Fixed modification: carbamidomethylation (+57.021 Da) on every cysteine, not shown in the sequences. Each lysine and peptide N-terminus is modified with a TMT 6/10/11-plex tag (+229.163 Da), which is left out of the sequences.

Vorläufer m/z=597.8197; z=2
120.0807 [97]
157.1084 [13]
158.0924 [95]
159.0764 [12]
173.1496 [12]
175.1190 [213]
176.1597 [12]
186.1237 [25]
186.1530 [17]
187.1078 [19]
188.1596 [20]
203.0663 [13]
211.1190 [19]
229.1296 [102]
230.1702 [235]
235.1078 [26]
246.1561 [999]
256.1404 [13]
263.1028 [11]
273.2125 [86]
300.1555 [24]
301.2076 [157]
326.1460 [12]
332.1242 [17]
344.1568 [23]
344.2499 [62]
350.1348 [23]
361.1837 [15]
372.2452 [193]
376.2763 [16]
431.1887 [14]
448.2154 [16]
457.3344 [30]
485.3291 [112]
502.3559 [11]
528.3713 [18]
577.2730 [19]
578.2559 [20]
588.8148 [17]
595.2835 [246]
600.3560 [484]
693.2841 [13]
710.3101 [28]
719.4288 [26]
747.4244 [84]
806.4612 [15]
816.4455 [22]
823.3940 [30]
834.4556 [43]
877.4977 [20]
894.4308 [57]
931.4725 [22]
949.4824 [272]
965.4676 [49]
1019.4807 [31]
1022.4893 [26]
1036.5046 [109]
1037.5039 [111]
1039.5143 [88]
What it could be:
1. AALDFSDAR [very strong, 99%]
Calculated monoisotopic mass: 1193.6243 Da | Mass error: +0.4 ppm | Bond coverage: 8 of 8 | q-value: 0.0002 | Stretches of unproven order: none
Fragment annotation:
m/z 175.12: y1
m/z 246.16: y2
m/z 361.18: y3
m/z 448.22: y4
m/z 595.28: y5
m/z 710.31: y6
m/z 823.39: y7
m/z 894.43: y8
m/z 301.21: b1
m/z 372.25: b2
m/z 485.33: b3
m/z 600.36: b4
m/z 747.42: b5
m/z 834.46: b6
m/z 949.48: b7
m/z 157.11: y1-H2O
m/z 158.09: y1-NH3
m/z 229.13: y2-NH3
m/z 344.16: y3-NH3
m/z 431.19: y4-NH3
m/z 577.27: y5-H2O
m/z 578.26: y5-NH3
m/z 693.28: y6-NH3
m/z 816.45: b6-H2O
m/z 931.47: b7-H2O
m/z 273.21: a1
m/z 344.25: a2
m/z 457.33: a3
m/z 719.43: a5
m/z 806.46: a6
m/z 588.81: prec-H2O(2+)
m/z 203.07: int SD
m/z 235.11: int FS
m/z 263.10: int DF
m/z 300.16: int ALD
m/z 332.12: int DFS-H2O
m/z 350.13: int DFS
m/z 120.08: F immonium
m/z 230.17: cleaved tag

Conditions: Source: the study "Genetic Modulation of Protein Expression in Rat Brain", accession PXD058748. The sample was obtained from Rattus norvegicus. Sample conditions: material: whole brain. For digestion, trypsin was used. For these measurements the instrument was Orbitrap Fusion and fragmentation was done by HCD.